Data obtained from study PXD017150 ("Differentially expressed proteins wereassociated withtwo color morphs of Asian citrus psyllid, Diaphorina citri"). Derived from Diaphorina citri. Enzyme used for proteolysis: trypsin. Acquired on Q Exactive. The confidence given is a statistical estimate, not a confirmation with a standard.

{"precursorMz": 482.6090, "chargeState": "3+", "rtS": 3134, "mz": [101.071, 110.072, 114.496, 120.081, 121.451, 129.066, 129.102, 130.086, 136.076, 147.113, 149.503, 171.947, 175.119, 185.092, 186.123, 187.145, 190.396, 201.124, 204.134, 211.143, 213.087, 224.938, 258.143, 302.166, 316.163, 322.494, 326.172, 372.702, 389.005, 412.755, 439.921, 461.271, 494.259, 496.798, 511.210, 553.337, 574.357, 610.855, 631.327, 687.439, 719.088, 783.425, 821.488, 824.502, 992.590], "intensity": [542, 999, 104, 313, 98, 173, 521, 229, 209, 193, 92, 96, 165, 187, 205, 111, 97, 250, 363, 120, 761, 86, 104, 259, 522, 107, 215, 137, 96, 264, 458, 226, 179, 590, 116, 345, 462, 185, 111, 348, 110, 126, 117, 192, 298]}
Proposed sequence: GAPDLPAHLLSGLGK (99%)
Formula: C65H108N18O19
Calculated monoisotopic mass: 1444.8038 Da
Error: +0.9 ppm
Share of listed intensity explained: 73%
Cleavages seen: 10 of 14
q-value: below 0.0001
Taxon: Diaphorina citri
Measured neutral mass: 1444.805 Da
Fragment assignments:
- 101.071: a2
- 110.072: immonium H
- 129.066: b2
- 129.102: y1-18
- 130.086: y1-17
- 147.113: y1
- 185.092: int PD-28
- 186.123: y2-18
- 201.124: int LS
- 204.134: y2
- 211.143: int LP
- 213.087: int PD
- 258.143: int LSG
- 326.172: int PDL
- 412.755: y8^2+
- 439.921: y13^3+
- 461.271: y5
- 494.259: int PDLPA
- 496.798: y10^2+
- 553.337: y11^2+
- 574.357: y6
- 610.855: y12^2+
- 687.439: y7
- 824.502: y8
- 992.590: y10